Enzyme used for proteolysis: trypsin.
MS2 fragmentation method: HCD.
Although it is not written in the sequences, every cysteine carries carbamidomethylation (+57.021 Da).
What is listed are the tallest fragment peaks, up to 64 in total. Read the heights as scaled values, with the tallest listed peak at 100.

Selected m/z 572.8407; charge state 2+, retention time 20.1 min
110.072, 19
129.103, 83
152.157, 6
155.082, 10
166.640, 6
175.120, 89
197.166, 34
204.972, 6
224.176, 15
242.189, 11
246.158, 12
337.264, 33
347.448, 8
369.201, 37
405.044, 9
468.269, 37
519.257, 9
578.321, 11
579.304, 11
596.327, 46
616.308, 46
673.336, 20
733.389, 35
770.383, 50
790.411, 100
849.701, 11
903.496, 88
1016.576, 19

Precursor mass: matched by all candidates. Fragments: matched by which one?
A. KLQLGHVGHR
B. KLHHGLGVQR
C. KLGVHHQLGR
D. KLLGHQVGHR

Answer: D

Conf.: 99%
What each peak is: y7+ (790.411); y1+ (175.120); y8+ (903.496); y5+ (596.327); y3+ (369.201); y4+ (468.269); y6+ (733.389); b3-H2O+ (337.264); y9+ (1016.576); Imm-H (110.072); b2-H2O+ (224.176); y5-NH3+ (579.304); b2+ (242.189)